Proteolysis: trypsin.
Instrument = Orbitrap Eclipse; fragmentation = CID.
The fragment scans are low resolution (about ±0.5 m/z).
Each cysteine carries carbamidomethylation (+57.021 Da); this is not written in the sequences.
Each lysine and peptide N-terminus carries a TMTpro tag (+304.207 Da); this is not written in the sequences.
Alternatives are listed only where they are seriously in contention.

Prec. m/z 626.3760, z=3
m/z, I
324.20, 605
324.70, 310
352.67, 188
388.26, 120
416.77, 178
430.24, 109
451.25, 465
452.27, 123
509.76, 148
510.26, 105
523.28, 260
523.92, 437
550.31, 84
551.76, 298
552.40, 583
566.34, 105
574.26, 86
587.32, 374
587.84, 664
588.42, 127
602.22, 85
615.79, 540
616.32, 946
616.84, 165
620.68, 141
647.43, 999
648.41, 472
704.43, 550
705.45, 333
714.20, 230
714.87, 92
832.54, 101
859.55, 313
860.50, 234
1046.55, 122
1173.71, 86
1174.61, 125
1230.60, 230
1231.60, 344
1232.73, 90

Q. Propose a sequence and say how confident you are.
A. EQLLAWGAGPVK
Chance of being right: 0.99

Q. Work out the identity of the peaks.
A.
324.20,y3^2
352.67,y4^2
388.26,y5^2
416.77,y6^2
430.24,b5^2
451.25,y1
452.27,y1 iso1
509.76,y7^2
523.28,b6^2
550.31,y2
551.76,b7^2
587.32,b8^2
602.22,y9^2
616.32,b9^2
620.68,prec-18^3
647.43,y3
648.41,y3 iso1
704.43,y4
832.54,y6
859.55,b5
1173.71,b8
1230.60,b9

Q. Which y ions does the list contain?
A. y1, y2, y3, y4, y5, y6, y7 and y9.